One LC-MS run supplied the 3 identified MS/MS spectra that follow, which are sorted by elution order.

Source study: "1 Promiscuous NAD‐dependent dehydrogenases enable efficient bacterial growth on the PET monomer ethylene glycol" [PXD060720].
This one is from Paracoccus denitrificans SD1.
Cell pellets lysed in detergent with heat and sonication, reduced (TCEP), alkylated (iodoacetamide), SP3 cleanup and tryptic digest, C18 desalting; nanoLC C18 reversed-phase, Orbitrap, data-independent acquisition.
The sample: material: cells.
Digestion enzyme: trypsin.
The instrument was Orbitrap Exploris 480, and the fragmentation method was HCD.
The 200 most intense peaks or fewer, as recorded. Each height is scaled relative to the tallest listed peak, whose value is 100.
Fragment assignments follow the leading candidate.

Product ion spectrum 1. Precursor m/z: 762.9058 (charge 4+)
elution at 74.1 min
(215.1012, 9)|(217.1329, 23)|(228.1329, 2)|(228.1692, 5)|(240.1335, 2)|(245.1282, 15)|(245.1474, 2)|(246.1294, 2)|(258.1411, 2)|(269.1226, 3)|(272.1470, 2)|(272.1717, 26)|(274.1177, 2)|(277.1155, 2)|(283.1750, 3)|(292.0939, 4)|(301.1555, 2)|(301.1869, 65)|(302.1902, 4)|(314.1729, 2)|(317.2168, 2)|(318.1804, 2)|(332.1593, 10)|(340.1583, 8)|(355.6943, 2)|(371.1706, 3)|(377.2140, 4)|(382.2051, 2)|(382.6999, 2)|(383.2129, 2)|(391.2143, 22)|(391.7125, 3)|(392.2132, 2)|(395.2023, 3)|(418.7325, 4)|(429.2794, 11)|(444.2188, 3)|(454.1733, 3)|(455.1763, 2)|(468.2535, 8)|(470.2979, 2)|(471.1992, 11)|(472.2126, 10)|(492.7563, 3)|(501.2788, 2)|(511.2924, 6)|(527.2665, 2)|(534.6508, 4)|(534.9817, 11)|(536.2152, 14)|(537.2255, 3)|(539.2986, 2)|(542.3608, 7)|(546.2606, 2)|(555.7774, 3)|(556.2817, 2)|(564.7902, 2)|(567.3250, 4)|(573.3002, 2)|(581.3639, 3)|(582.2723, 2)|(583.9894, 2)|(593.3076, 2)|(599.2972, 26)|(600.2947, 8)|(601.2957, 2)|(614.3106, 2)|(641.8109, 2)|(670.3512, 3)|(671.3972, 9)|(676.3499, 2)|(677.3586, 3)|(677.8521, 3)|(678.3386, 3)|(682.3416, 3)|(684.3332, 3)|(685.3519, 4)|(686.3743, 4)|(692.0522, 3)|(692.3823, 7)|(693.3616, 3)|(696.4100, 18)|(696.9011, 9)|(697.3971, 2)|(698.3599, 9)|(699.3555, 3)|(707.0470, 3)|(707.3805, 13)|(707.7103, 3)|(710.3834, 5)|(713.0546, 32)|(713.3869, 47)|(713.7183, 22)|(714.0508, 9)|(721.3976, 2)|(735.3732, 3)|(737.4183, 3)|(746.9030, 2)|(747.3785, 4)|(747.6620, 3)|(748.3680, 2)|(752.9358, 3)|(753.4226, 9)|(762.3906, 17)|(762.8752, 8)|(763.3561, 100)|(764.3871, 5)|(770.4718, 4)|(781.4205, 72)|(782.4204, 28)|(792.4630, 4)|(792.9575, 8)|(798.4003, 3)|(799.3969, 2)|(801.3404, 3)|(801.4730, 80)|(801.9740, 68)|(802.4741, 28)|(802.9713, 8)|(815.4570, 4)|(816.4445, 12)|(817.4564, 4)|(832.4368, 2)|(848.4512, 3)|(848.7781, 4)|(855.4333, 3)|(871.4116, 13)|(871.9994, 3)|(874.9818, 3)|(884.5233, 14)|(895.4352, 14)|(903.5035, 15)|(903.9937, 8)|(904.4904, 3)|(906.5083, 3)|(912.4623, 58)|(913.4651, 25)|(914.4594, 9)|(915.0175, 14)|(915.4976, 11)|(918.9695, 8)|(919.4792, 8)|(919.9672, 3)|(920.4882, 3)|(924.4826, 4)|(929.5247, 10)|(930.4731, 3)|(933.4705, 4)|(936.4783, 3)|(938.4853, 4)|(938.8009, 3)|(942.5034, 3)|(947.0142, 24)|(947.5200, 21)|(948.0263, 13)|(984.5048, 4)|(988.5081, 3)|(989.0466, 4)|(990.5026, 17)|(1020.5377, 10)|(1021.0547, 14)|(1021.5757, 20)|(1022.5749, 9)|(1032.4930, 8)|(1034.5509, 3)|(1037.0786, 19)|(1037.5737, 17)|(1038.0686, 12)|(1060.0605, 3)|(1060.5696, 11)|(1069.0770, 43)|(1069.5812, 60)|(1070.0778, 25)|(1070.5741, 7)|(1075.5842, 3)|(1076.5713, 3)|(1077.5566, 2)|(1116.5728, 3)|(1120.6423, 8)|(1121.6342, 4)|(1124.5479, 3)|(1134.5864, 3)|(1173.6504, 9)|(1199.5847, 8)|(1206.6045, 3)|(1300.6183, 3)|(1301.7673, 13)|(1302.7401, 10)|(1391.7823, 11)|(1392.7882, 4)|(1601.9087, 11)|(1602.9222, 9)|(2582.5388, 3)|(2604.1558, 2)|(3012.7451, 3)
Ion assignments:
y(3)	301.1869
y(4)	429.2794
y(5)	542.3608
y(6)	671.3972
y(7)	770.4718
y(8)	884.5233
y(9)	1021.5757
y(9)++	511.2924
y(10)	1120.6423
y(13)	1391.7823
y(13)++	696.4100
y(14)++	752.9358
y(15)	1601.9087
y(15)++	801.4730
y(15)+++	534.6508
y(16)++	874.9818
y(17)++	903.5035
y(18)++	947.0142
y(19)++	1020.5377
y(20)++	1069.0770
y(20)+++	713.0546
y(21)++	1134.5864
b(2)	215.1012
b(3)	314.1729
b(7)	710.3834
b(7)++	355.6943
b(8)	781.4205
b(8)++	391.2143
b(9)	912.4623
b(13)	1300.6183
y(3)-H2O	283.1750
y(15)-H2O++	792.4630
y(15)-NH3++	792.9575
y(18)-CH4SO++	915.0175
y(18)-NH3++	938.4853
y(20)-CH4SO++	1037.0786
y(20)-H2O++	1060.0605
y(20)-NH3++	1060.5696
b(7)-H2O	692.3823
b(7)-NH3	693.3616
b(8)-H2O++	382.2051
b(8)-NH3++	382.6999
b(9)-NH3	895.4352
b(13)-H2O++	641.8109
a(8)	753.4226
p-CH4SO++++	746.9030
internal PF-CO	217.1329
internal VK	228.1692
internal PF	245.1282
internal PGN	269.1226
internal SGM(ox)	292.0939
internal PFS	332.1593
internal PGNA	340.1583
internal VELK	470.2979
internal PGNAM	471.1992
internal PFSGM(ox)	536.2152
internal PIGTIV	581.3639
internal PF isotope	246.1294
y(3) isotope	302.1902
b(8)++ isotope	391.7125
b(8)++ 2nd isotope	392.2132
y(20)+++ isotope	713.3869
y(20)+++ 2nd isotope	713.7183
y(20)+++ 3rd isotope	714.0508
b(8) isotope	782.4204
y(15)++ isotope	801.9740
y(15)++ 2nd isotope	802.4741
y(15)++ 3rd isotope	802.9713
b(9) isotope	913.4651
y(18)++ isotope	947.5200
y(18)++ 2nd isotope	948.0263
y(9) isotope	1022.5749
y(20)-CH4SO++ isotope	1037.5737
y(20)-CH4SO++ 2nd isotope	1038.0686
y(20)++ isotope	1069.5812
y(20)++ 2nd isotope	1070.0778
y(20)++ 3rd isotope	1070.5741
y(13) isotope	1392.7882
y(15) isotope	1602.9222
Shortlist:
#1 VDVKPGNAMPFSGM(ox)PIGTIVHNVELKPGK | 99%
Measured neutral mass: 3047.594 Da
Residues the ladder does not order: V1-D2, K4-N7, G17-I19, P27-K29
Likely co-fragmented peptide: AVFEM(ox)LGVQDVVAK (2+), giving y(3) 317.2168, b(3) 318.1804, y(8) 815.4570, y(10) 1075.5842

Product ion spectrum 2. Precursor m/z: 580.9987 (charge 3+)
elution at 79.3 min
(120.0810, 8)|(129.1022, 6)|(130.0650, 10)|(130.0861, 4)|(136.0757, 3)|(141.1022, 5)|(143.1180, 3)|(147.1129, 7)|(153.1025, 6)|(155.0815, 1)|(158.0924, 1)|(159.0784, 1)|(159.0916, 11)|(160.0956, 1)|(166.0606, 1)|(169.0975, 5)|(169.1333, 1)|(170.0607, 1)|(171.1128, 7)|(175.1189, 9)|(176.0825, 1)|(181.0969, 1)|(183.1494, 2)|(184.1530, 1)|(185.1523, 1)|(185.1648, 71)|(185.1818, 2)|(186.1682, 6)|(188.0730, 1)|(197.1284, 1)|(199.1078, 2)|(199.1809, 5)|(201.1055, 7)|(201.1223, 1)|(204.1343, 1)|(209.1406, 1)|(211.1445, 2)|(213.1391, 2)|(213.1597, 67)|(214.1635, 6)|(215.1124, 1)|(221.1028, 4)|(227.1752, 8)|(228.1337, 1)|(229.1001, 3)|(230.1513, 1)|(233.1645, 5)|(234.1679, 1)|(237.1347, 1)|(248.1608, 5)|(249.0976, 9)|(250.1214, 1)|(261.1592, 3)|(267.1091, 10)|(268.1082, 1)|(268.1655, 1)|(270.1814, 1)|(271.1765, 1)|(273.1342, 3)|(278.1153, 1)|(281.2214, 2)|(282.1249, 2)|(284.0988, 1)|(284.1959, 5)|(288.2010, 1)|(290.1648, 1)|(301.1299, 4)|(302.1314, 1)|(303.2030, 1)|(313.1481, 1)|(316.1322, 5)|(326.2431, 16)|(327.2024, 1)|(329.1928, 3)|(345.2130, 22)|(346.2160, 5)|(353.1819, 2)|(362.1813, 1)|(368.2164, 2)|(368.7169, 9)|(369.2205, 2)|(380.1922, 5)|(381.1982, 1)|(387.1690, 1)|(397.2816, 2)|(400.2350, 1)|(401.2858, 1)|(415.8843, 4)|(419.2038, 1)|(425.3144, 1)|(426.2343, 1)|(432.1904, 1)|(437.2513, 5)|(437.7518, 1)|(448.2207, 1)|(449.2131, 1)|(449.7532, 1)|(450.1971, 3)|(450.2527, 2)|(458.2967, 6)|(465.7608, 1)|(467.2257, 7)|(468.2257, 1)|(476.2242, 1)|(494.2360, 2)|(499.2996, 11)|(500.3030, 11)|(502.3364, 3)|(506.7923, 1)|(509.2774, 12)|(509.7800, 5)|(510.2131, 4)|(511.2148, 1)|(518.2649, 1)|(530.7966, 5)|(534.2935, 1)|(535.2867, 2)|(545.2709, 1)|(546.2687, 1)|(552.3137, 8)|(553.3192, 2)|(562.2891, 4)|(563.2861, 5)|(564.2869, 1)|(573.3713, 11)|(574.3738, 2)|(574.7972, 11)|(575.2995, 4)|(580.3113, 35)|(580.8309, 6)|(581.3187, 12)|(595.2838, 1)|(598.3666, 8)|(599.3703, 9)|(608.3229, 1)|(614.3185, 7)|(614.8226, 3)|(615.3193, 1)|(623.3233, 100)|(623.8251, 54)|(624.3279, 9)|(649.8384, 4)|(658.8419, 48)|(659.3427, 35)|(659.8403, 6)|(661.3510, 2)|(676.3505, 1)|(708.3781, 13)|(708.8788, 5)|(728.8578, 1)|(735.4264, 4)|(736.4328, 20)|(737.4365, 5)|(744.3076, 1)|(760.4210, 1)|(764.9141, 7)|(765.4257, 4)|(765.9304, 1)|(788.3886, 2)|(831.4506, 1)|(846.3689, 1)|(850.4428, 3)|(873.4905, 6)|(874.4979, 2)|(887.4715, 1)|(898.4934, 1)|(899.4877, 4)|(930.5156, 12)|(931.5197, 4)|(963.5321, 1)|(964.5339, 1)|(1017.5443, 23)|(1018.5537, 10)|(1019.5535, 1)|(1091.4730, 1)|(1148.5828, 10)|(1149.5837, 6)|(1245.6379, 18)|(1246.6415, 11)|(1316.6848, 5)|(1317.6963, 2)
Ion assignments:
y(1)	175.1189
y(2)	288.2010
y(3)	401.2858
y(4)	502.3364
y(5)	573.3713
y(6)	736.4328
y(6)++	368.7169
y(7)	873.4905
y(7)++	437.2513
y(8)	930.5156
y(8)++	465.7608
y(9)	1017.5443
y(9)++	509.2774
y(10)	1148.5828
y(10)++	574.7972
y(11)	1245.6379
y(11)++	623.3233
y(12)	1316.6848
y(12)++	658.8419
y(13)++	708.3781
y(14)++	764.9141
b(2)	213.1597
b(3)	326.2431
b(4)	425.3144
y(1)-NH3	158.0924
y(2)-NH3	271.1765
y(11)-H2O++	614.3185
y(12)-H2O++	649.8384
a(2)	185.1648
internal AP-CO	141.1022
internal VA-CO	143.1180
internal AP	169.0975
internal VA	171.1128
internal LL-CO	199.1809
internal PM-CO	201.1055
internal LL	227.1752
internal PM	229.1001
internal VAP	268.1655
internal HY-CO	273.1342
internal LVA	284.1959
internal HY	301.1299
internal PMS	316.1322
internal APMS	387.1690
internal LLVA	397.2816
internal PMSGH	510.2131
immonium Y	136.0757
a(2) isotope	186.1682
b(2) isotope	214.1635
internal HY isotope	302.1314
y(6)++ isotope	369.2205
y(7)++ isotope	437.7518
y(9)++ isotope	509.7800
internal PMSGH isotope	511.2148
y(5) isotope	574.3738
y(10)++ isotope	575.2995
y(11)-H2O++ isotope	614.8226
y(11)-H2O++ 2nd isotope	615.3193
y(11)++ isotope	623.8251
y(11)++ 2nd isotope	624.3279
y(12)++ isotope	659.3427
y(12)++ 2nd isotope	659.8403
y(13)++ isotope	708.8788
y(6) isotope	737.4365
y(7) isotope	874.4979
y(8) isotope	931.5197
y(9) isotope	1018.5537
y(9) 2nd isotope	1019.5535
y(10) isotope	1149.5837
y(11) isotope	1246.6415
y(12) isotope	1317.6963
Shortlist:
#1 VLLVAPMSGHYATLLR | 99%
Measured neutral mass: 1739.974 Da
Residues the ladder does not order: V1-L2

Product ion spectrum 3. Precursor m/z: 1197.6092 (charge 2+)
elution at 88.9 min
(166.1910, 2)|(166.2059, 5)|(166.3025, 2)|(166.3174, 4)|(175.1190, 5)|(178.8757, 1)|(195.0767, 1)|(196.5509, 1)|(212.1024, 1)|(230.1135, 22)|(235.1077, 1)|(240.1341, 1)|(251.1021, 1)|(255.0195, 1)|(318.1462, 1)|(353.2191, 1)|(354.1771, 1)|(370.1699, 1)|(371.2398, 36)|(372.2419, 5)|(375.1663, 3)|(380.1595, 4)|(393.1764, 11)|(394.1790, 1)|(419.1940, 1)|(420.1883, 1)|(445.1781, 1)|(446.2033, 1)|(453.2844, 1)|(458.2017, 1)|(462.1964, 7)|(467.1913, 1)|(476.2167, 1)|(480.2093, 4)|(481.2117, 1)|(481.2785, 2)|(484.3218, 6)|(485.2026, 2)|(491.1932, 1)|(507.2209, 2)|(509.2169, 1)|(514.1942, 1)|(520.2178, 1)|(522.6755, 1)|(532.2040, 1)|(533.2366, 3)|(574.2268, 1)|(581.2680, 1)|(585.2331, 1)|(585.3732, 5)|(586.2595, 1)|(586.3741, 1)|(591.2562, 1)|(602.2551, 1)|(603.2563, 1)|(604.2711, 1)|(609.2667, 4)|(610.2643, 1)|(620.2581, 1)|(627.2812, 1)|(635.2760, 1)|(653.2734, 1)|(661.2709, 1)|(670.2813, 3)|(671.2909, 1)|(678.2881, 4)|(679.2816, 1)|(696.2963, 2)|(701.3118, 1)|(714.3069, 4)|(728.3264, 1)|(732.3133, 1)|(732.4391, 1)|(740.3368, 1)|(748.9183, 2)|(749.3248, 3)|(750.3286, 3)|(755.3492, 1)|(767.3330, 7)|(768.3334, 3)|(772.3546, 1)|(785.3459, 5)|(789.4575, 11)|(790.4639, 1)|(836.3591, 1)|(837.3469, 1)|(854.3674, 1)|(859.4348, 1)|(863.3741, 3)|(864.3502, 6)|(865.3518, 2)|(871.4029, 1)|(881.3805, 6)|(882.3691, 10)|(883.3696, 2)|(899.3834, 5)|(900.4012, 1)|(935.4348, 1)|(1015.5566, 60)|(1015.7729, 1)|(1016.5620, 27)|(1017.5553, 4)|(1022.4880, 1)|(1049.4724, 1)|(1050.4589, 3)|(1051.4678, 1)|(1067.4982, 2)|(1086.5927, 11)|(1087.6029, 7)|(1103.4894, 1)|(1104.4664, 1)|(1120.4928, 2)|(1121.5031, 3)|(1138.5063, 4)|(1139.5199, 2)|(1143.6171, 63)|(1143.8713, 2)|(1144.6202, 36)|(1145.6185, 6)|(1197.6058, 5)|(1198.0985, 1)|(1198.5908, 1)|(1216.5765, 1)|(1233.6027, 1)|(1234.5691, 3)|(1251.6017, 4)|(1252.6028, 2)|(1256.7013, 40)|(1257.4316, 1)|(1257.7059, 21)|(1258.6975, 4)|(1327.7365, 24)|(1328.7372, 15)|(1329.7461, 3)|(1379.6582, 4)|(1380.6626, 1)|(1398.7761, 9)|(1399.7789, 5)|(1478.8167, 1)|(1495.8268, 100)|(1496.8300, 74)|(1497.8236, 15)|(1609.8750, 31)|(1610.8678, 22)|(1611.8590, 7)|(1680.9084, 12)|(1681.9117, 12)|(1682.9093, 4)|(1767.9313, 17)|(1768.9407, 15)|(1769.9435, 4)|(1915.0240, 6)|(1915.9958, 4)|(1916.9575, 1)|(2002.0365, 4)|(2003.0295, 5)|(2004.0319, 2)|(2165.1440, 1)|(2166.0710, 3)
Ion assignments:
y(1)	175.1190
y(3)	371.2398
y(4)	484.3218
y(5)	585.3732
y(6)	732.4391
y(7)	789.4575
y(9)	1015.5566
y(10)	1086.5927
y(11)	1143.6171
y(12)	1256.7013
y(13)	1327.7365
y(14)	1398.7761
y(15)	1495.8268
y(16)	1609.8750
y(17)	1680.9084
y(18)	1767.9313
y(19)	1915.0240
y(20)	2002.0365
b(2)	230.1135
b(3)	393.1764
b(4)	480.2093
b(5)	627.2812
b(6)	714.3069
b(7)	785.3459
b(8)	899.3834
b(11)	1138.5063
b(12)	1251.6017
b(14)	1379.6582
b(2)-H2O	212.1024
b(3)-H2O	375.1663
b(4)-H2O	462.1964
b(5)-H2O	609.2667
b(6)-H2O	696.2963
b(7)-H2O	767.3330
b(8)-H2O	881.3805
b(8)-NH3	882.3691
b(10)-H2O	1049.4724
b(10)-NH3	1050.4589
b(12)-NH3	1234.5691
p++	1197.6058
internal SF	235.1077
internal PAA	240.1341
internal YS	251.1021
internal PAAL	353.2191
internal ANPA	354.1771
internal SANP	370.1699
internal FSAN	420.1883
internal PAALGA	481.2785
internal YSFS	485.2026
y(3) isotope	372.2419
b(3) isotope	394.1790
b(4) isotope	481.2117
y(5) isotope	586.3741
b(5)-H2O isotope	610.2643
b(7)-H2O isotope	768.3334
y(7) isotope	790.4639
b(8)-NH3 isotope	883.3696
y(9) isotope	1016.5620
b(10)-NH3 isotope	1051.4678
y(10) isotope	1087.6029
y(11) isotope	1144.6202
y(11) 2nd isotope	1145.6185
p++ isotope	1198.0985
p++ 2nd isotope	1198.5908
b(12) isotope	1252.6028
y(12) isotope	1257.7059
y(13) isotope	1328.7372
y(13) 2nd isotope	1329.7461
b(14) isotope	1380.6626
y(14) isotope	1399.7789
y(15) isotope	1496.8300
y(15) 2nd isotope	1497.8236
y(16) isotope	1610.8678
y(16) 2nd isotope	1611.8590
y(17) isotope	1681.9117
y(17) 2nd isotope	1682.9093
y(18) isotope	1768.9407
y(18) 2nd isotope	1769.9435
y(20) isotope	2003.0295
y(20) 2nd isotope	2004.0319
Shortlist:
#1 TQYSFSANPAALGAPEGFTIPVR | 99%
Measured neutral mass: 2393.204 Da
Residues the ladder does not order: T1-Q2, P15-E16, P21-V22